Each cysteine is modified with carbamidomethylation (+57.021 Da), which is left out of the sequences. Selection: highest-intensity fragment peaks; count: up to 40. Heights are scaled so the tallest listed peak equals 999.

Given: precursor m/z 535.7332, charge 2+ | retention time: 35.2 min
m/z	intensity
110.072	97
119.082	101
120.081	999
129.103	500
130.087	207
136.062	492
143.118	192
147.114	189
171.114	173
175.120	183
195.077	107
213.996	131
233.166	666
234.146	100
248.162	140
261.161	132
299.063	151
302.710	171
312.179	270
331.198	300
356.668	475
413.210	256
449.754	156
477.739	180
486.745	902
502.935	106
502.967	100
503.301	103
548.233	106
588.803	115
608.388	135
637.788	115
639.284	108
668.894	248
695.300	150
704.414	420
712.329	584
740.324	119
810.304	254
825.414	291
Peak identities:
m/z 147.114: y1
m/z 248.162: y2
m/z 810.304: y6
m/z 261.161: b2
m/z 129.103: y1-H2O
m/z 130.087: y1-NH3
m/z 712.329: y6-H3PO4
m/z 356.668: y6-H3PO4(2+)
m/z 825.414: y7-H3PO4
m/z 413.210: y7-H3PO4(2+)
m/z 233.166: a2
m/z 486.745: prec-H3PO4(2+)
m/z 110.072: Imm-H
m/z 120.081: Imm-F
Sequence: FLS(+79.97)EEHTK (probable, 95%)
Mods: phosphorylation on S3; Elemental formula: C44H68N11O18P; Error: +3.5 ppm; Matched intensity: 56%; Organism: Homo sapiens; Neutral mass: 1069.452 Da; Order not shown by the fragments: F1-L2, S3-H6

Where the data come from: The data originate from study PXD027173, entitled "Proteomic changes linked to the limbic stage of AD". The material is from Homo sapiens. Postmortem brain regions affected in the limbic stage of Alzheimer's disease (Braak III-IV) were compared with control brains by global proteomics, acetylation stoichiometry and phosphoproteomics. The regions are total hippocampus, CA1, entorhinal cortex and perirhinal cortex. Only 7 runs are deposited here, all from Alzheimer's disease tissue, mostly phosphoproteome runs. Sample details: material: brain tissue, perirhinal cortex; clinical group: Alzheimer's disease (Braak stage III-IV); extract: Fe(III)-IMAC phosphopeptide enrichment. Proteolysis: trypsin. MS/MS on Q Exactive HF, fragmentation by HCD.